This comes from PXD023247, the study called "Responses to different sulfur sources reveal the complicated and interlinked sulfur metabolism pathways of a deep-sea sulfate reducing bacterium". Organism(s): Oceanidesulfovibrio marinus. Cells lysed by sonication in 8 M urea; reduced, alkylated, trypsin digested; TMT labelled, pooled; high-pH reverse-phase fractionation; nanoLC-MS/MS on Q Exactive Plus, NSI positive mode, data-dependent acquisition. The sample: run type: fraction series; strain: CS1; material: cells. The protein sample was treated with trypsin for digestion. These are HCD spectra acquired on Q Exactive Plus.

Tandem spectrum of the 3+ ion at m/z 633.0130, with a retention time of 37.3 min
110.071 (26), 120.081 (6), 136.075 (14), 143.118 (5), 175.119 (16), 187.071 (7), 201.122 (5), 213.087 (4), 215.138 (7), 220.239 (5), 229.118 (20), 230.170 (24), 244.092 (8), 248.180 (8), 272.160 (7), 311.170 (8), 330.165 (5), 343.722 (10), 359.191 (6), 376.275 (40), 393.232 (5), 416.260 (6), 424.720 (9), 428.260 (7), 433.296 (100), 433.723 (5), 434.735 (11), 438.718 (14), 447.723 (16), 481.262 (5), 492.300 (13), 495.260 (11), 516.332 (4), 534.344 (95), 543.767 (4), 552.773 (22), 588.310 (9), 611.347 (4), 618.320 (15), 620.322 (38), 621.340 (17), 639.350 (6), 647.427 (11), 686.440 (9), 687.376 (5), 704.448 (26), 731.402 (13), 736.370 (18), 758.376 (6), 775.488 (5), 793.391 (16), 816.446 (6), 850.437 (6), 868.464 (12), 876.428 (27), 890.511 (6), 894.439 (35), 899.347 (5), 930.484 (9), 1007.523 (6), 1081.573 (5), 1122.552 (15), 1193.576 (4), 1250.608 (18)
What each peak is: y1 376.275, y2 433.296, y3 534.344, y4 647.427, y5 704.448, y6 775.488, y7 890.511, b1 393.232, b2 492.300, b3 621.340, b4 736.370, b5 793.391, b6 894.439, b7 1007.523, b8 1122.552, b9 1193.576, b10 1250.608, y3-H2O 516.332, y5-H2O 686.440, y5-H2O^2+ 343.722, b6-H2O 876.428, internal DA 187.071, internal VE-CO 201.122, internal TL 215.138, internal VE 229.118, internal DAG 244.092, internal GTL 272.160, internal TLD 330.165, imm(Y) 136.075, intact tag 230.170
Candidates: {"[TMT6plex]-YVEDGTLDAGLTGK[TMT6plex]": 0.90}
Elemental formula: C78[13C]8H139N17[15N]2O28; Mass error: -3.9 ppm; Share of listed intensity explained: 63%; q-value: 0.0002; Measured neutral mass: 1896.017 Da; Order taken from the database: none